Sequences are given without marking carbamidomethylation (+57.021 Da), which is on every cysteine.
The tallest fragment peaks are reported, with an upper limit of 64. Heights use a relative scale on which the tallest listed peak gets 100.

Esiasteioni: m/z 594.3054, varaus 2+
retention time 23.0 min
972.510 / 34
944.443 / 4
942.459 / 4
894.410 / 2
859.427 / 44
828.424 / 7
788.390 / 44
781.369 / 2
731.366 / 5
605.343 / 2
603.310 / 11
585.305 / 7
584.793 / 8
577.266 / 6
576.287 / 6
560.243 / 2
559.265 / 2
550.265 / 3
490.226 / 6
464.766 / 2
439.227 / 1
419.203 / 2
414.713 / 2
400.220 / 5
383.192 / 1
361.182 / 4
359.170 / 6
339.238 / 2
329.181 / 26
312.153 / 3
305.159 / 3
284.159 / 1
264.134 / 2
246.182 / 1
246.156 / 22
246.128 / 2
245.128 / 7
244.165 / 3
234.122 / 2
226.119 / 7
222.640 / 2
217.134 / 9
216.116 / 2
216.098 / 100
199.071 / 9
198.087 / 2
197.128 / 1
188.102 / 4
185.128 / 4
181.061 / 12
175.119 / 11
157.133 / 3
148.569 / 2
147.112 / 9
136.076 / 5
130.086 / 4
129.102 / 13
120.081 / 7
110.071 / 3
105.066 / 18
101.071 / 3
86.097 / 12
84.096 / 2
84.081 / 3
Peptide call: SQLAGQLEDAR (prob. 0.99)
Intensity explained: 68%
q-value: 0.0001
Source protein: Paramyosin (PSYICH_LOCUS13448, A0A9P0GES1)
Species: Psylliodes chrysocephalus
Residues the ladder does not order: S1-Q2
Annotated peaks:
- 86.097: immonium L/I
- 101.071: immonium Q
- 157.133: internal-LA-CO
- 175.119: y_1+
- 185.128: internal-LA
- 188.102: a_2+
- 198.087: b_2-H2O+
- 199.071: b_2-NH3+
- 216.098: b_2+
- 246.156: y_2+
- 312.153: b_3-NH3+
- 329.181: b_3+
- 361.182: y_3+
- 383.192: b_4-NH3+
- 400.220: b_4+
- 439.227: b_5-H2O+
- 490.226: y_4+
- 585.305: b_6+
- 603.310: y_5+
- 731.366: y_6+
- 788.390: y_7+
- 859.427: y_8+
- 942.459: b_9+
- 972.510: y_9+

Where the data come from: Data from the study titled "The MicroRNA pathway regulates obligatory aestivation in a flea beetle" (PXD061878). Sample species: Psylliodes chrysocephalus. Experimental condition: material: whole body, adult females (pool of 4). The protease here was trypsin. Mass spectrometer Q Exactive, fragmentation HCD.